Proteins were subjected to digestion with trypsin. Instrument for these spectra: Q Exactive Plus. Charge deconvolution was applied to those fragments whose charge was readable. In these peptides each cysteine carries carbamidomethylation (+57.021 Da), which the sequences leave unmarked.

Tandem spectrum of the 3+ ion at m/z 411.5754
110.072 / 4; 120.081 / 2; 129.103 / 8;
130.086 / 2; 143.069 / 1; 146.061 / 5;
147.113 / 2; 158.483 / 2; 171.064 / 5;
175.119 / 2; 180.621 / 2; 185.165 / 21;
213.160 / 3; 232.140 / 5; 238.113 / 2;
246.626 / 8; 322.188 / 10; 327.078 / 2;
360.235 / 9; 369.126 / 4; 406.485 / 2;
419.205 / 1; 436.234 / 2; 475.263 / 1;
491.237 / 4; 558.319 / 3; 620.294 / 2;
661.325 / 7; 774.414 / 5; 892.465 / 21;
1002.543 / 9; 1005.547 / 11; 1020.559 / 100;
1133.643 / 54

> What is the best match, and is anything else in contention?
VIFREIDGRK [very high]

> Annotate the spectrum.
{"y8": 1020.559, "y9": 1133.643, "a2": 185.165, "y8-H2O": 1002.543, "y1-H2O": 129.103, "b2": 213.160, "y9-H2O^2": 558.319, "Imm-F": 120.081, "y1": 147.113, "y1-NH3": 130.086, "y3^2": 180.621, "y4": 475.263}

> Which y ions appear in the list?
y1, y3, y4, y8 and y9.